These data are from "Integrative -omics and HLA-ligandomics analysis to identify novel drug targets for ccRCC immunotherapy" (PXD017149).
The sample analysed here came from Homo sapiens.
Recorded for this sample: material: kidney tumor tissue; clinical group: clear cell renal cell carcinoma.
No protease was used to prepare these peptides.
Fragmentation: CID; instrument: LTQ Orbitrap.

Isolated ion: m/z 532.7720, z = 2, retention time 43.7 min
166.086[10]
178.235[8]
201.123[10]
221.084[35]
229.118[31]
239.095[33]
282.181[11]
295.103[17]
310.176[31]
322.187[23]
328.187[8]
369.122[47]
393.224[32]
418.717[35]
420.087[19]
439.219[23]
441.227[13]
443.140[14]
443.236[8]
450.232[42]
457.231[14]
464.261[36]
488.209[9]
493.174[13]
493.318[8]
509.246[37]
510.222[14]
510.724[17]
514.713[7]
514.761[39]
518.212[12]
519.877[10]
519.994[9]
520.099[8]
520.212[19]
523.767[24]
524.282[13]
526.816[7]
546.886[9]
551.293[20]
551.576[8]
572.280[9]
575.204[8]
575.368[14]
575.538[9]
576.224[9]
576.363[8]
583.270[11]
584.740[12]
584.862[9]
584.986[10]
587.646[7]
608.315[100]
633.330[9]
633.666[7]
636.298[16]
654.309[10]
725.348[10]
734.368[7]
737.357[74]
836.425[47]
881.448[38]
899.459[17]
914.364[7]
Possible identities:
- EVVEGSAARF (high)
Calculated mass: 1063.5298 Da
Intensity explained: 53%
Bonds covered: 8 of 9
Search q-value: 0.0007
From protein: Myosin light chain kinase, smooth muscle (MYLK, Q15746)
Position in protein: 1819-1828
Organism: Homo sapiens
Annotation: [(166.086, "y1"), (201.123, "a2"), (229.118, "b2"), (310.176, "b3-H2O"), (322.187, "y2"), (328.187, "b3"), (393.224, "y3"), (418.717, "y8(2+)"), (439.219, "b4-H2O"), (441.227, "b9-H2O(2+)"), (450.232, "b9(2+)"), (457.231, "b4"), (464.261, "y4"), (523.767, "parent-H2O(2+)"), (551.293, "y5"), (583.270, "b6-H2O"), (608.315, "y6"), (654.309, "b7-H2O"), (725.348, "b8-H2O"), (737.357, "y7"), (836.425, "y8"), (881.448, "b9-H2O"), (899.459, "b9")]